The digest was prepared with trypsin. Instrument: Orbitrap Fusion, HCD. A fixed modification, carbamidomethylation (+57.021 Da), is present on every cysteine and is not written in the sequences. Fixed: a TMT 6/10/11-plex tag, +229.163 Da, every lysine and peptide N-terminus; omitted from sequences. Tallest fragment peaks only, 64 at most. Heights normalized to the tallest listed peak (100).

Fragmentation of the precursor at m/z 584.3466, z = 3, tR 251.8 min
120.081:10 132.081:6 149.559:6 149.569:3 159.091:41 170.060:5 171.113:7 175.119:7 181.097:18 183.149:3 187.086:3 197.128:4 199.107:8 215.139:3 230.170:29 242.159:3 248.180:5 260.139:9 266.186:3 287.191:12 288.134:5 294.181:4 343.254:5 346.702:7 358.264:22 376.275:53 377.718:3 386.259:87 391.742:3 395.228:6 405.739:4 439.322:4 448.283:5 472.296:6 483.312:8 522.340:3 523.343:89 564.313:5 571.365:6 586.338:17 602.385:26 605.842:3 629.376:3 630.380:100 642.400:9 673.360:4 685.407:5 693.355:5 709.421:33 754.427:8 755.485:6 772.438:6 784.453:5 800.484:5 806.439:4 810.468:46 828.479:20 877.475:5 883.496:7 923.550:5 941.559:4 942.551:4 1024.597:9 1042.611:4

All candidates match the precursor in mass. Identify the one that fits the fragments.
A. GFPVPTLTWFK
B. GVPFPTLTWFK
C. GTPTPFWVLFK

B

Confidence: 99%
What each peak is: 120.08 imm(F), 159.09 imm(W), 171.11 PT-CO internal, 181.10 PT-H2O internal, 197.13 VP internal, 199.11 PT internal, 215.14 TL internal, 230.17 cleaved tag, 260.14 TW-CO internal, 287.19 b1, 288.13 TW internal, 346.70 y3-NH3++, 358.26 a2, 376.28 y1, 386.26 b2, 405.74 y4++, 483.31 b3, 523.34 y2, 602.39 a4, 630.38 b4, 709.42 y3, 800.48 a6, 810.47 y4, 828.48 b6, 923.55 y5, 941.56 b7, 1024.60 y6, 1042.61 b8